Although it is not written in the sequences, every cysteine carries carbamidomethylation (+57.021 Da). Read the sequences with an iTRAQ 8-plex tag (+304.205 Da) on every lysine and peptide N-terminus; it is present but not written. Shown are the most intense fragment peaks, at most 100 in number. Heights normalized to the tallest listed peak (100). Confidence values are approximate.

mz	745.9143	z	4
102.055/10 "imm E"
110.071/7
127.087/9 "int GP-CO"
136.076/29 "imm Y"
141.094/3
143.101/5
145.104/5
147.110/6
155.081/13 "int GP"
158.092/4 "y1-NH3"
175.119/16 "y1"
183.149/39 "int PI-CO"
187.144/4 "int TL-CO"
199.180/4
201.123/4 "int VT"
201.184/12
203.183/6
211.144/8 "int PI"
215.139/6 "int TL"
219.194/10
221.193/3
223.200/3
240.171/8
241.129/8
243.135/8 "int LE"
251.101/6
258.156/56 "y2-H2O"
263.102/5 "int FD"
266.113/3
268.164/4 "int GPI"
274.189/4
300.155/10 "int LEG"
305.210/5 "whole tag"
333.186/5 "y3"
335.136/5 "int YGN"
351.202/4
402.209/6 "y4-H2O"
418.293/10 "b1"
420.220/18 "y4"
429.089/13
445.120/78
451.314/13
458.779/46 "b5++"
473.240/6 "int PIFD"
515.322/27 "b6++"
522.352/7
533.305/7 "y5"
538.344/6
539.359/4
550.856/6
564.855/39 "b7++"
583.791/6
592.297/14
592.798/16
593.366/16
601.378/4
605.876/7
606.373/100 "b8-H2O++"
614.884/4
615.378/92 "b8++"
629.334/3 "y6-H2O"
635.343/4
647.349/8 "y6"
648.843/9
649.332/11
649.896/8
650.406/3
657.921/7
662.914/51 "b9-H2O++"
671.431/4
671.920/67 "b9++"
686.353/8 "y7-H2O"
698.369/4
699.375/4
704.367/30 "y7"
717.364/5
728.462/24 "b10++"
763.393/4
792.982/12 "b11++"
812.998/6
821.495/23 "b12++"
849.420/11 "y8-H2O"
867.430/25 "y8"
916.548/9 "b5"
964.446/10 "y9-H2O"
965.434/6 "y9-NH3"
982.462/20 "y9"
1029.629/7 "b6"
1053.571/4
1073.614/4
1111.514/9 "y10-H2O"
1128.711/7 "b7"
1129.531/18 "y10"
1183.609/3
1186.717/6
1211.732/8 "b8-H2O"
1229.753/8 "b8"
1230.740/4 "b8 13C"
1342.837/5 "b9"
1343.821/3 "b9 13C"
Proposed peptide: INRIDIVTLLEGPIFDYGNISGTR 99%
Calculated monoisotopic mass: 2979.6336 Da; Error: -1.9 ppm; Share of listed intensity explained: 72%; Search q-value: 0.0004; Precursor neutral mass: 2979.628 Da

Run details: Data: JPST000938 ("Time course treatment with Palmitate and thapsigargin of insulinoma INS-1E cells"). The sample derives from Rattus rattus. Conditions of this sample: material: INS-1E insulinoma cells; strain: INS-1E. Digest: trypsin. Data were collected with HCD fragmentation on LTQ Orbitrap Velos.